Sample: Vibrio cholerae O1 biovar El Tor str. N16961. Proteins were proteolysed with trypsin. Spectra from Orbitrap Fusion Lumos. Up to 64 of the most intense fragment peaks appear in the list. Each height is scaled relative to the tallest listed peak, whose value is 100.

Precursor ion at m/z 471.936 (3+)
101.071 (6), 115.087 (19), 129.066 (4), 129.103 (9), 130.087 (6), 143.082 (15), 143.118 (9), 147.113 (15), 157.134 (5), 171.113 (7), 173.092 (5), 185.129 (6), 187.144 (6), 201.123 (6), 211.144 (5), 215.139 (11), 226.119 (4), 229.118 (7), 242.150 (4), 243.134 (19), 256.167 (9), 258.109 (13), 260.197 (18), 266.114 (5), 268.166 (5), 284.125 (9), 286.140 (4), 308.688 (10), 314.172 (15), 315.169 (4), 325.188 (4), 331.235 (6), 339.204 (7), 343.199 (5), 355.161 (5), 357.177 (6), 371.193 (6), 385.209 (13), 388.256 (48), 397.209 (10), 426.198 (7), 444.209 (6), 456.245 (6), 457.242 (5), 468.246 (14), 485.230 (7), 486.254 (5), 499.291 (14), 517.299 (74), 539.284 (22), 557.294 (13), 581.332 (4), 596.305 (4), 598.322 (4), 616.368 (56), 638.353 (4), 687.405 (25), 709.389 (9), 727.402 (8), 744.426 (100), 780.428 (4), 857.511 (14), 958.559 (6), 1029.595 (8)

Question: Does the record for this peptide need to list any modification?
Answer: None to report.

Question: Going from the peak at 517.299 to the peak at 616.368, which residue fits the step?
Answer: Gap: 99.069 | Match: valine (V) | Residue mass: 99.068

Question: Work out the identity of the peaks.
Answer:
mz,ion
101.07,int(GA-CO)
115.09,a2
129.07,int(GA)
129.10,y1-H2O
130.09,y1-NH3
143.08,b2
143.12,int(LG-CO)
147.11,y1
157.13,int(AL-CO)
171.11,int(LG)
173.09,int(AT)
185.13,int(AL)
187.14,int(TL-CO)
201.12,int(VE-CO)
215.14,int(TL)
229.12,int(VE)
242.15,int(LGA)
243.13,int(LE)
256.17,b3
258.11,int(EGA)
260.20,y2
286.14,int(VEG)
308.69,y6++
314.17,int(ALE)
331.24,y3
343.20,int(ATLG)
357.18,int(GAVE)
371.19,int(EGAL)
385.21,b4
388.26,y4
456.25,b5
499.29,y5-H2O
517.30,y5
539.28,b6-H2O
557.29,b6
616.37,y6
687.41,y7
709.39,b8-H2O
727.40,b8
744.43,y8
780.43,b9-H2O
857.51,y9
958.56,y10
1029.60,y11

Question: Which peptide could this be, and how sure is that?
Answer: {"AALEATLGAVEGALK": "almost certain"}

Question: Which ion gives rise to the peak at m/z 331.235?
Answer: That's y3 at m/z 331.235, in other words the last 3 residues (ALK), charge 1+.

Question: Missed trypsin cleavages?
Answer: It has none.

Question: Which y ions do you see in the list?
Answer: y1, y2, y3, y4, y5, y6, y7, y8, y9, y10 and y11.

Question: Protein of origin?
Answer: DNA-binding protein HU-alpha (hupA, Q9KV83), residues 23 to 37.